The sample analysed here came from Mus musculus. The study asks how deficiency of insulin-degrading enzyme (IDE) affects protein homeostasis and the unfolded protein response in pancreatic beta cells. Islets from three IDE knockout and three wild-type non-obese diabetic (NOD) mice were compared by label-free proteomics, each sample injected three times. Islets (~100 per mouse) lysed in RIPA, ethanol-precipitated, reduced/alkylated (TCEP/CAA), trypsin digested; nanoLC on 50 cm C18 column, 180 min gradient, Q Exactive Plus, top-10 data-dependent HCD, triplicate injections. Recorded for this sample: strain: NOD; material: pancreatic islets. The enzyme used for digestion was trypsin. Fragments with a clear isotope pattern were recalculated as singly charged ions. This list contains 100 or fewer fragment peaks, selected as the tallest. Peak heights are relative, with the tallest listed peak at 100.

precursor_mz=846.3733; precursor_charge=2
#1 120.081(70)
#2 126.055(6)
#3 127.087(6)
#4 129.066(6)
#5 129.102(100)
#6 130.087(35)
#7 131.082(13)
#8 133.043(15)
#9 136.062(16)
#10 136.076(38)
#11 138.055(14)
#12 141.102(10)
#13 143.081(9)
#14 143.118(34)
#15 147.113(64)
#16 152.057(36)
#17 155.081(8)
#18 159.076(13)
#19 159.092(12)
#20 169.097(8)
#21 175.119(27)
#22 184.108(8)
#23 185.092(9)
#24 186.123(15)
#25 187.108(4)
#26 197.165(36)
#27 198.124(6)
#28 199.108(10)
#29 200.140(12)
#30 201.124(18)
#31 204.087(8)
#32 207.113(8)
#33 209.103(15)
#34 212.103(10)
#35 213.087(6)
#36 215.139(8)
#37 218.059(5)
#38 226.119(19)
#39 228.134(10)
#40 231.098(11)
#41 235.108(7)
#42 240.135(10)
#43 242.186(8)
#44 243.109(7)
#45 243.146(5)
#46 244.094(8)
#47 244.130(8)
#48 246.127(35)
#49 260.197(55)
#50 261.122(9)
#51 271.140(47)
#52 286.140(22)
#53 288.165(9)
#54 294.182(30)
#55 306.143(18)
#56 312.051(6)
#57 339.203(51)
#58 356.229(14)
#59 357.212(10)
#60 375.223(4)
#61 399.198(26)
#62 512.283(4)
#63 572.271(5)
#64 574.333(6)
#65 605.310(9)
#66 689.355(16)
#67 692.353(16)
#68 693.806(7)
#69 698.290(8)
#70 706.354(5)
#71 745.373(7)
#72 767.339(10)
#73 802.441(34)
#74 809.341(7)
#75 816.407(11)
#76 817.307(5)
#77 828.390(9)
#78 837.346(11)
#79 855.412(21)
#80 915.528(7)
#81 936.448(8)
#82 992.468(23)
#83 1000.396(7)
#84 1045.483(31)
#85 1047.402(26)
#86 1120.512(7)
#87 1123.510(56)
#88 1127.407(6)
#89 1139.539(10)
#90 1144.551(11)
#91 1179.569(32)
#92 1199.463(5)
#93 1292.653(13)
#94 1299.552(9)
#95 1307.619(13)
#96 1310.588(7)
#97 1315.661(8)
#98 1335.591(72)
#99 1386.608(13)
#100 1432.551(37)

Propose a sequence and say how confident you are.
SAFSC(+57.02)FHYSTEDIK
Posterior probability: 99%

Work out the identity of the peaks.
129.102	y1-H2O
120.081	imm F
147.113	y1
260.197	y2
136.076	imm Y
1432.551	b12
130.087	y1-NH3
992.468	y8
855.412	y7
306.143	b3
692.353	y6
133.043	imm C(cam)
1386.608	y11
159.076	b2
131.082	a2
837.346	b7
767.339	y12 2+
1139.539	y9
357.212	y3-H2O
605.310	y5
1299.552	y10
242.186	y2-H2O
1000.396	b8
809.341	a7
693.806	y11 2+
375.223	y3

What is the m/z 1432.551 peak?
mz=1432.551; ion=b12; description=the first 12 residues (SAFSCFHYSTED), charge 1+

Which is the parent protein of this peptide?
Mitochondrial intermembrane space import and assembly protein 40 (Chchd4, Q8VEA4), residues 70 to 83.

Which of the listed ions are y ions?
y1, y2, y3, y5, y6, y7, y8, y9, y10, y11 and y12.

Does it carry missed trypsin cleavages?
None were missed.